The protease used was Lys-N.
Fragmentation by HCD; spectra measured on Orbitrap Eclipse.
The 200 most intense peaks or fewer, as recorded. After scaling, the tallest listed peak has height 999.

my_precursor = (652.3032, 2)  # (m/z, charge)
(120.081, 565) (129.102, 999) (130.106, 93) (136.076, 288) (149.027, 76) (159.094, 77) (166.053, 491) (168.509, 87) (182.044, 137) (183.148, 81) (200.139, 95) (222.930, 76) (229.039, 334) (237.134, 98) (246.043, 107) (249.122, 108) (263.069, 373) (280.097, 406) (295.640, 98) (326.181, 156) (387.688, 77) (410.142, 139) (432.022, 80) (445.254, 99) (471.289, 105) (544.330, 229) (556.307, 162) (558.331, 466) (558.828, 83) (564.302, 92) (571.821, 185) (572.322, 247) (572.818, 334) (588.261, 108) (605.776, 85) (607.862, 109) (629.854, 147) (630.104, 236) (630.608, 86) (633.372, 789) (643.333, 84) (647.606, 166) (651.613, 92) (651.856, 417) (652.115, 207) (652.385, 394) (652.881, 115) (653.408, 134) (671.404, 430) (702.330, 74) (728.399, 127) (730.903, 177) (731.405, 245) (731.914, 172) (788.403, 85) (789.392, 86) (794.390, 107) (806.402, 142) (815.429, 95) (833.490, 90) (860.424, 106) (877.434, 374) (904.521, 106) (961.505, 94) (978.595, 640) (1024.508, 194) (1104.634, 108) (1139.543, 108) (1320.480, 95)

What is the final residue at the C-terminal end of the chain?
Methionine (M)

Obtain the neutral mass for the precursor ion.
(m/z − 1.00728) × 2 = 1302.592 Da.

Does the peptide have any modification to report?
The answer is yes: oxidation on M11.

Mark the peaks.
[(166.053, "y1 +M(+15.99)"), (280.097, "y2 +N"), (556.307, "b5"), (643.333, "b6 +S"), (806.402, "b7 +Y"), (877.434, "b8 +A"), (1024.508, "b9 +F"), (263.069, "y2-NH3"), (120.081, "imm. F"), (136.076, "imm. Y")]

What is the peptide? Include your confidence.
KNALESYAFNM(+15.99)
Est. probability: 99%
Likely interfering peptide: KASLASLPPLHVA/2 at m/z 652.39, with b2 200.139, y3 326.181, b5 471.289, y6 633.372, b7 671.404, y8 833.490, y9 904.521, b10 978.595, y11 1104.634